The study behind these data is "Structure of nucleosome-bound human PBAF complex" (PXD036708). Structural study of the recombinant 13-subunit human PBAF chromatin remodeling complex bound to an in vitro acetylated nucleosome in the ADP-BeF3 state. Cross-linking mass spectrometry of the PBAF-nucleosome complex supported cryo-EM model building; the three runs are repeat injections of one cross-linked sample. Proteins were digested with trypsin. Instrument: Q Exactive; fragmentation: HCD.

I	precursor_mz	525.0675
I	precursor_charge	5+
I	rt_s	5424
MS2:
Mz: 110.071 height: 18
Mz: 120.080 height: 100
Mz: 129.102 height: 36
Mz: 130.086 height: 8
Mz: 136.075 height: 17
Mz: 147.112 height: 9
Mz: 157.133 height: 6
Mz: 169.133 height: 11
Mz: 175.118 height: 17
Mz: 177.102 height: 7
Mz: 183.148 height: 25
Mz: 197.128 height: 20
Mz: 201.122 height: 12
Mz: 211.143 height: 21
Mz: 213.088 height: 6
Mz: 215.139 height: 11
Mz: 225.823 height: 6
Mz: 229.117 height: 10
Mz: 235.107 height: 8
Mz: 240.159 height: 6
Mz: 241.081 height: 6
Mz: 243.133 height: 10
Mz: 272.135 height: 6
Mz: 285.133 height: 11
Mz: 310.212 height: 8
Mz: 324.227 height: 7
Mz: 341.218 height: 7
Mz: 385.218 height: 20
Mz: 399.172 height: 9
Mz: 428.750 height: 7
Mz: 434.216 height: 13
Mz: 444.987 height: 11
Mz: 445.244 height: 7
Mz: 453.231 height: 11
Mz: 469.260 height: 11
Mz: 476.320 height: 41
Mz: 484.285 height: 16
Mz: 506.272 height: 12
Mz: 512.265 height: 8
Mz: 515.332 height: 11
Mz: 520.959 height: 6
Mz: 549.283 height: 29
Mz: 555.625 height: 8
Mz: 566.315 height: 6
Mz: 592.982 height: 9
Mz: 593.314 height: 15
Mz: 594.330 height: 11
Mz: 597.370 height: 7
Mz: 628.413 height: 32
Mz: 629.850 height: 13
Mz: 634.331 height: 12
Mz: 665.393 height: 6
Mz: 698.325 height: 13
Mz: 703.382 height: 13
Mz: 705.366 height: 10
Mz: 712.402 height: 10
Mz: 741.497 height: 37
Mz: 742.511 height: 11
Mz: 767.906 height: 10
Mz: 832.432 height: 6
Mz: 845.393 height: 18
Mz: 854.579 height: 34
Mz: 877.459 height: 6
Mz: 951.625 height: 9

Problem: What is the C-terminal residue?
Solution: K (lysine).

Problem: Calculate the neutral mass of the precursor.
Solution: 2620.301 Da; that is (m/z − 1.00728) times 5.

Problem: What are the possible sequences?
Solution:
1. FHNLEGFLEEFADIAKEDQIKK: 0.99

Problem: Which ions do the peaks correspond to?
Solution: 110.071 is immonium H, 120.080 is immonium F, 129.102 is y1-H2O, 130.086 is y1-NH3, 147.112 is y1, 285.133 is b2, 399.172 is b3, 469.260 is y12 3+, 512.265 is b4, 592.982 is y15 3+, 593.314 is y15 3+ M+1, 594.330 is y10 2+, 629.850 is y11 2+, 698.325 is b6, 703.382 is y12 2+, 767.906 is y13 2+, 832.432 is y14 2+, 845.393 is b7

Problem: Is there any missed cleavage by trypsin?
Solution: Yes, 2; the enzyme did not cut after K16 and K21.

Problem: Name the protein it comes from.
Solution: Chromodomain-helicase-DNA-binding protein 4 (CHD4, Q14839), residues 924 to 945.

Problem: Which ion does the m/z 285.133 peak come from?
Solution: You are looking at b2 at m/z 285.133, which corresponds to the first 2 residues (FH), charge 1+.